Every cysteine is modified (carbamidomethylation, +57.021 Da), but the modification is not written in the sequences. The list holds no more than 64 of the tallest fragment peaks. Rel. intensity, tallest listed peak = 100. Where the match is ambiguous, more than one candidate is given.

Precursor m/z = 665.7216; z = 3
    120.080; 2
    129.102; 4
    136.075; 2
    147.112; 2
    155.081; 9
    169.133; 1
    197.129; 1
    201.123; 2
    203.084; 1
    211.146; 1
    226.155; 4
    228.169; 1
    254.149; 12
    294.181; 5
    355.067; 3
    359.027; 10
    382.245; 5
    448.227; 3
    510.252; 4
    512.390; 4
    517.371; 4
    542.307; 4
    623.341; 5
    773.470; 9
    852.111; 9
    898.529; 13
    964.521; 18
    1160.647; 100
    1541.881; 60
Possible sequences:
1. VTPGVPGVKPVVIELTDFK (0.90)
Chemical formula: C94H155N21O26 | Matched intensity: 79% | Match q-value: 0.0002 | Measured neutral mass: 1994.143 Da
Ion assignments: 120.080 -> imm. F; 129.102 -> y1-H2O; 147.112 -> y1; 155.081 -> int PG; 169.133 -> int VP-CO; 197.129 -> int VP; 201.123 -> b2; 226.155 -> int KP; 228.169 -> int VK; 254.149 -> int PGV; 294.181 -> y2; 382.245 -> int PGVK; 510.252 -> y4; 623.341 -> y5; 964.521 -> y8; 1160.647 -> y10; 1541.881 -> y14

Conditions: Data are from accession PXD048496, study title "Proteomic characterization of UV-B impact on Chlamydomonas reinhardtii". The specimen is from Chlamydomonas reinhardtii. Sample details: material: cells, membrane-enriched pellet; treatment: UV-B; time: 16 h; medium: High Salt Medium. The enzyme used for digestion was trypsin. Mass spectrometer: Q Exactive HF.